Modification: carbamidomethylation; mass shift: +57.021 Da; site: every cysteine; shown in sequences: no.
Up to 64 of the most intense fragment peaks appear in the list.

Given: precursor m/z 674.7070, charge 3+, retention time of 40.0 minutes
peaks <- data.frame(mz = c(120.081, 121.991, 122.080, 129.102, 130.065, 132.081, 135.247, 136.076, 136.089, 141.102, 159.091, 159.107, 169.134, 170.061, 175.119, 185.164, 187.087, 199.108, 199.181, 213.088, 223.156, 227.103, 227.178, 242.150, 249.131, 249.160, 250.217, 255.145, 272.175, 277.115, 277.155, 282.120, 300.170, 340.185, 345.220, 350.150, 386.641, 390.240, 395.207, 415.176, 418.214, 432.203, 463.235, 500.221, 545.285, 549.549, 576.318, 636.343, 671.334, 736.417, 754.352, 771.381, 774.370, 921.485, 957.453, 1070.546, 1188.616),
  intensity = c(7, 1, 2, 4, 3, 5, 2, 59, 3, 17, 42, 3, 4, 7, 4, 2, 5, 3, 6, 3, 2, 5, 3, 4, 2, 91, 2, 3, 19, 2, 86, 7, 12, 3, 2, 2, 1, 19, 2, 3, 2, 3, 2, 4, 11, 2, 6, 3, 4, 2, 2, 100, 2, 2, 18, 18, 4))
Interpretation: SGHIQLVVPVAHIWYFR
Estimated confidence: 90%
Modifications: none
Elemental formula: C98H144N26O21
Error: -0.4 ppm
Explained intensity: 21%
Bond coverage: 7 of 16
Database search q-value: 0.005
Peak labels: 120.081 (imm(F)), 136.076 (imm(Y)), 159.091 (imm(W)), 175.119 (y1), 282.120 (b3), 395.207 (b4), 463.235 (internal IWY), 636.343 (b6), 671.334 (y4), 921.485 (y6), 1188.616 (y9)
Likely also present: YILWPEICPR [z=2] - 272.175 (y2), 277.155 (b2), 390.240 (b3), 432.203 (y3), 545.285 (y4), 576.318 (b4), 771.381 (y6), 1070.546 (y8)

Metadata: Proteins were proteolysed with trypsin. Peptides were fragmented with HCD and the spectra were recorded on Q Exactive HF.